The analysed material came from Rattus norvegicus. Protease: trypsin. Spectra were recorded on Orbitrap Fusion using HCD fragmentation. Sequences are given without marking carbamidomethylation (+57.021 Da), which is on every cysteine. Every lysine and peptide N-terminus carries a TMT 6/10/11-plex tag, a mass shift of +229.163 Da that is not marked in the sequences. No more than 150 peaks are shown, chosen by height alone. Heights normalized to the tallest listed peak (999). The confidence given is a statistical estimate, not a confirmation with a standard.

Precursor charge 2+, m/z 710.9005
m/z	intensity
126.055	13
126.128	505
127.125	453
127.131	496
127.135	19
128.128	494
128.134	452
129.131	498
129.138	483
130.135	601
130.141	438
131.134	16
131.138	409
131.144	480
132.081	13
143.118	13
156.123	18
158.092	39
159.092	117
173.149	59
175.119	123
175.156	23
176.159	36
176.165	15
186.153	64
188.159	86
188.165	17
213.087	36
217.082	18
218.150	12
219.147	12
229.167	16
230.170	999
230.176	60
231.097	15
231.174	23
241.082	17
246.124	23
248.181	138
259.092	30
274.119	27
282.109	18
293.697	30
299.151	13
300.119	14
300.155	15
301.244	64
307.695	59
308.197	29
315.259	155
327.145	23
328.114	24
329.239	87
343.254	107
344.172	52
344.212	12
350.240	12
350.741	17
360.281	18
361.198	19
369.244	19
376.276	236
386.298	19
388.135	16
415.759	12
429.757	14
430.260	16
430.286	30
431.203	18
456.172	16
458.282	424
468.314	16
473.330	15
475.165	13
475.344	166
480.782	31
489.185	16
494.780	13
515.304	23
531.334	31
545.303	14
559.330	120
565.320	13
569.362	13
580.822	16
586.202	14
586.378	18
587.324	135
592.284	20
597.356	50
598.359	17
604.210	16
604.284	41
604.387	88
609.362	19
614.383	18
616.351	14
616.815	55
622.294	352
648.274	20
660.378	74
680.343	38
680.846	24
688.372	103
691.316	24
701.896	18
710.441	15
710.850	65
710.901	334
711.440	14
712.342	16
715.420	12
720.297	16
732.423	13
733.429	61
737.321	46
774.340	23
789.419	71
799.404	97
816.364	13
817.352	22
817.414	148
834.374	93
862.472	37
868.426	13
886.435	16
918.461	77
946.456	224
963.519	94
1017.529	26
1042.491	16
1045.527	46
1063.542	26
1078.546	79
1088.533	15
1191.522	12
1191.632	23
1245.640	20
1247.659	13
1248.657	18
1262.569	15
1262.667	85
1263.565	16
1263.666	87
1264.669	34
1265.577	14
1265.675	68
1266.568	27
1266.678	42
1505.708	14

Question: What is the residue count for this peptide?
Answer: It contains 8 residues.

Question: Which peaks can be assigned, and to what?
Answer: 376.276 = y1, 475.344 = y2, 604.387 = y3, 733.429 = y4, 862.472 = y5, 963.519 = y6, 1078.546 = y7, 343.254 = b1, 458.282 = b2, 559.330 = b3, 688.372 = b4, 817.414 = b5, 946.456 = b6, 1045.527 = b7, 586.378 = y3-H2O, 715.420 = y4-H2O, 799.404 = b5-H2O, 315.259 = a1, 430.286 = a2, 531.334 = a3, 660.378 = a4, 789.419 = a5, 918.461 = a6, 1017.529 = a7, 701.896 = precursor-H2O 2+, 710.901 = precursor 2+, 388.135 = internal-EEE, 475.165 = internal-DTEE, 489.185 = internal-TEEE, 230.170 = tag ion, 126.128 = reporter, 127.125 = reporter, 127.131 = reporter, 127.135 = reporter, 128.128 = reporter, 128.134 = reporter, 129.131 = reporter, 129.138 = reporter, 130.135 = reporter, 130.141 = reporter, 131.134 = reporter, 131.138 = reporter, 131.144 = reporter, 231.174 = tag ion M+1

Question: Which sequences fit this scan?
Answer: IDTEEEVK
Posterior probability: 99%